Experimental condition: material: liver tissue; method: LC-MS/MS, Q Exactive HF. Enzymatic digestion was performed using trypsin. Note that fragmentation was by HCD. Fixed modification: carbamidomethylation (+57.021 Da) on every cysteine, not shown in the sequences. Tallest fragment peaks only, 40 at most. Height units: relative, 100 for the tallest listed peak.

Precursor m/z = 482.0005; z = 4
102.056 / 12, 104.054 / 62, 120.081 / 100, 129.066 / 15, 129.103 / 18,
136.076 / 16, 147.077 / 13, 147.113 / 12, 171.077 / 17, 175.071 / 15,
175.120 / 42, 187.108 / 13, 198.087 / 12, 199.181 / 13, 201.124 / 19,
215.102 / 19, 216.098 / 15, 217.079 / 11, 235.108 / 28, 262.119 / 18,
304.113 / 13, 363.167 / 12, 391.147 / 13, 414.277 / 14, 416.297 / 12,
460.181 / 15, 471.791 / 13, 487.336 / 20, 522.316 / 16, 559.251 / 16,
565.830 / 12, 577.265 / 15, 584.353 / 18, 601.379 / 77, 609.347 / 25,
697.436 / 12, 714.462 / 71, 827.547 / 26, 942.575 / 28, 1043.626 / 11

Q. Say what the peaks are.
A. Imm-M (104.054), Imm-F (120.081), internal SS-28 (147.077), internal SS (175.071), y1 (175.120), a2 (187.108), internal NT-18 (198.087), b2 (215.102), internal NT (216.098), internal FN (262.119), internal STD (304.113), internal FNT (363.167), internal SSTD (391.147), y7^2 (414.277), y3 (416.297), y8^2 (471.791), y4 (487.336), y9^2 (522.316), b5-18 (559.251), y10^2 (565.830), b5 (577.265), y5-17 (584.353), y5 (601.379), y11^2 (609.347), y6-17 (697.436), y6 (714.462), y7 (827.547), y8 (942.575), y9 (1043.626)

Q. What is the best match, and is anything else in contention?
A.
* VDFNTMSSTDLLNALKR - 99%

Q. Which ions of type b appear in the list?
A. b2 and b5.

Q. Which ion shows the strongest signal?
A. The signal at m/z 120.081 corresponds to Imm-F, namely the immonium ion of phenylalanine.